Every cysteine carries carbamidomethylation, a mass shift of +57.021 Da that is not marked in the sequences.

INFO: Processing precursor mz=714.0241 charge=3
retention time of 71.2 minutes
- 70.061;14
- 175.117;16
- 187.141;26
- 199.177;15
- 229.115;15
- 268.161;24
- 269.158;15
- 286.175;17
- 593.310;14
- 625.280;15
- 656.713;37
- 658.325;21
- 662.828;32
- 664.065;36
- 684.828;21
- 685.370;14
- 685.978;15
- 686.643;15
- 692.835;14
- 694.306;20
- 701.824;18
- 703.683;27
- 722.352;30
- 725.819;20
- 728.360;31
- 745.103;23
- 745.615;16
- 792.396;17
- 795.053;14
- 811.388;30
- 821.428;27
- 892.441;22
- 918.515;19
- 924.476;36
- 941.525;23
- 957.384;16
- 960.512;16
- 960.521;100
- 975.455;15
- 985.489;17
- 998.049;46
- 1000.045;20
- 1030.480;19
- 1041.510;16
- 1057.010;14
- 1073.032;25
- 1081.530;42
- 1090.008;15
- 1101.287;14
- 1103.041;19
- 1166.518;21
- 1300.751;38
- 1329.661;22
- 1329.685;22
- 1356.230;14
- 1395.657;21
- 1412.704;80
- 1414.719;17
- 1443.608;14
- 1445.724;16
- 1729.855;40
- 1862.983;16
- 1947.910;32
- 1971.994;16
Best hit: TLDINGNPDYLISVTDFDK 90%
Calculated mass: 2139.0372 Da
Precursor error: +6.2 ppm
Bond coverage: 6 of 18
Protein: Nucleoside-diphosphate-sugar epimerase (CPM_1013, A0A1N5UJQ0)
Position in protein: 31-49
Identified fragments:
- 70.061;14 (n/a)
- 175.117;16 (n/a)
- 187.141;26 (a2)
- 199.177;15 (n/a)
- 229.115;15 (n/a)
- 268.161;24 (n/a)
- 269.158;15 (n/a)
- 286.175;17 (n/a)
- 593.310;14 (n/a)
- 625.280;15 (y5)
- 656.713;37 (n/a)
- 658.325;21 (y11^2+)
- 662.828;32 (n/a)
- 664.065;36 (n/a)
- 684.828;21 (n/a)
- 685.370;14 (n/a)
- 685.978;15 (n/a)
- 686.643;15 (n/a)
- 692.835;14 (n/a)
- 694.306;20 (n/a)
- 701.824;18 (n/a)
- 703.683;27 (n/a)
- 722.352;30 (n/a)
- 725.819;20 (n/a)
- 728.360;31 (b7)
- 745.103;23 (n/a)
- 745.615;16 (n/a)
- 792.396;17 (y14^2+)
- 795.053;14 (n/a)
- 811.388;30 (y7)
- 821.428;27 (n/a)
- 892.441;22 (n/a)
- 918.515;19 (n/a)
- 924.476;36 (y8)
- 941.525;23 (n/a)
- 957.384;16 (n/a)
- 960.512;16 (n/a)
- 960.521;100 (n/a)
- 975.455;15 (n/a)
- 985.489;17 (n/a)
- 998.049;46 (n/a)
- 1000.045;20 (n/a)
- 1030.480;19 (n/a)
- 1041.510;16 (n/a)
- 1057.010;14 (n/a)
- 1073.032;25 (n/a)
- 1081.530;42 (n/a)
- 1090.008;15 (n/a)
- 1101.287;14 (n/a)
- 1103.041;19 (n/a)
- 1166.518;21 (n/a)
- 1300.751;38 (n/a)
- 1329.661;22 (b12)
- 1329.685;22 (n/a)
- 1356.230;14 (n/a)
- 1395.657;21 (y12-NH3)
- 1412.704;80 (y12)
- 1414.719;17 (n/a)
- 1443.608;14 (n/a)
- 1445.724;16 (n/a)
- 1729.855;40 (n/a)
- 1862.983;16 (n/a)
- 1947.910;32 (n/a)
- 1971.994;16 (n/a)

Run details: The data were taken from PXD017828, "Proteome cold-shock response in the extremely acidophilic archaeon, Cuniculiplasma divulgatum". Species of origin: Cuniculiplasma divulgatum. Sample details: strain: S5 (JCM 30642T); material: cells; medium: modified DSMZ medium 88. The peptides come from proteins digested with trypsin.